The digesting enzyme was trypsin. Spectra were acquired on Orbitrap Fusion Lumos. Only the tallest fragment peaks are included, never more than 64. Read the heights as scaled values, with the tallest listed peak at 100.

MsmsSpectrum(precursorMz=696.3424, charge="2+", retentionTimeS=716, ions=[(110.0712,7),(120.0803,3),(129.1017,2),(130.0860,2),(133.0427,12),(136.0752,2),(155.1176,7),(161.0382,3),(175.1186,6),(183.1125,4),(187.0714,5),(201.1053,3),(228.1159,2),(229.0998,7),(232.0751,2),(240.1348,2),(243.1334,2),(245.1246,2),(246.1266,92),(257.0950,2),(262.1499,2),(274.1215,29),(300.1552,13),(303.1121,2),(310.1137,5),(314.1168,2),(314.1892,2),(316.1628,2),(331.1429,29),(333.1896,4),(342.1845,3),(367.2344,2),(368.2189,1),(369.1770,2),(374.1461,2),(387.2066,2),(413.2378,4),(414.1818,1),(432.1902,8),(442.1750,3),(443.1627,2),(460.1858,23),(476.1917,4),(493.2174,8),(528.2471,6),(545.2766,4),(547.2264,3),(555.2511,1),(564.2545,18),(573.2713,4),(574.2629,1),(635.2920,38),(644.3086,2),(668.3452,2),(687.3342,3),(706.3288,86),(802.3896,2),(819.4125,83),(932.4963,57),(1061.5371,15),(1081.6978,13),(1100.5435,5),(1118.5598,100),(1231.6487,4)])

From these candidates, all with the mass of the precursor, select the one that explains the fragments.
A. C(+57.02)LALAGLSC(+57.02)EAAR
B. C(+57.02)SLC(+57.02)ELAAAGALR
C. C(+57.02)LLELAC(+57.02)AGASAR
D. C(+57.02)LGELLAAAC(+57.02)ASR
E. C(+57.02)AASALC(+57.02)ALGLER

D.

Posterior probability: 99%
Labelled peaks: 133.0427 a1, 175.1186 y1, 187.0714 GE internal, 232.0751 AC(+57.02) internal, 243.1334 EL internal, 245.1246 y2-NH3, 246.1266 a2, 262.1499 y2, 274.1215 b2, 300.1552 LGE internal, 303.1121 AAC(+57.02) internal, 316.1628 y3-NH3, 331.1429 b3, 333.1896 y3, 374.1461 AAAC(+57.02) internal, 413.2378 LGEL internal, 432.1902 a4, 442.1750 b4-H2O, 460.1858 b4, 476.1917 y4-NH3, 493.2174 y4, 545.2766 a5, 547.2264 y5-NH3, 564.2545 y5, 573.2713 b5, 635.2920 y6, 668.3452 b6-H2O, 687.3342 precursor-H2O²⁺, 706.3288 y7, 802.3896 y8-NH3, 819.4125 y8, 932.4963 y9, 1061.5371 y10, 1100.5435 y11-H2O, 1118.5598 y11, 1231.6487 y12